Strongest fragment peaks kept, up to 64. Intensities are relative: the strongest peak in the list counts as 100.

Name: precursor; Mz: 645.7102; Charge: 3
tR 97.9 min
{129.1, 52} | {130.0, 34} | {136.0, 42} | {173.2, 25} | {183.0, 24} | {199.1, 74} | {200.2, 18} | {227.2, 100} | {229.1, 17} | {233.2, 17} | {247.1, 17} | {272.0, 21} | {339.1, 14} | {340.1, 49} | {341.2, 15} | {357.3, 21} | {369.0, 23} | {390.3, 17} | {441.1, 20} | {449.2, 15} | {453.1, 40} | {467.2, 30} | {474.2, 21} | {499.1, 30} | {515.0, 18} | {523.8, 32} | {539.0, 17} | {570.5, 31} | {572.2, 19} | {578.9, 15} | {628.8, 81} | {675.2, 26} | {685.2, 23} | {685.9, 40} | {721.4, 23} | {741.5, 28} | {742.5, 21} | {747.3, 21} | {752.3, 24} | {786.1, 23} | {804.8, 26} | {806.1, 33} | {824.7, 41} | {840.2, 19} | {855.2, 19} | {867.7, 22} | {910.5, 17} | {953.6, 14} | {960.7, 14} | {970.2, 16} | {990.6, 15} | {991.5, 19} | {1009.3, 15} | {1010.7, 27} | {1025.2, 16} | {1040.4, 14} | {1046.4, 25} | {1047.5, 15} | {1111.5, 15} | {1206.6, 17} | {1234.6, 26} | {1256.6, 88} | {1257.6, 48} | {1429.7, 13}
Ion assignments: {"y6+": 675.2, "y8++ +EE": 467.2, "y9+ +L": 1046.4, "y9++": 523.8, "y11+ +PI": 1256.6, "y11++": 628.8, "y12++ +I": 685.2, "y14++ +EI": 806.1, "y15++ +P": 855.2, "y15+++": 570.5, "b2+ +IL": 227.2, "b4+ +PE": 453.1, "b6++ +II": 340.1, "y1-H2O+": 129.1, "a2+": 199.1, "y9+ isotope": 1047.5, "y11+ isotope": 1257.6}
Interpretation: ILPEIIPILEEGLRSDK (very high)
Elemental formula: C88H151N21O27
Monoisotopic mass: 1934.1088 Da
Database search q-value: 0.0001
Neutral mass: 1934.109 Da
Order not shown by the fragments: P7-I8, G12-K17

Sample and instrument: The sample comes from Xenopus laevis. The sample: material: egg extract; extract: biotinylated H3.3 N-terminal tail peptide pull-down, streptavidin beads. Enzymatic digestion was performed using trypsin. Recorded with HCD fragmentation (instrument: Orbitrap Fusion). The fragment scans are low resolution (about ±0.5 m/z).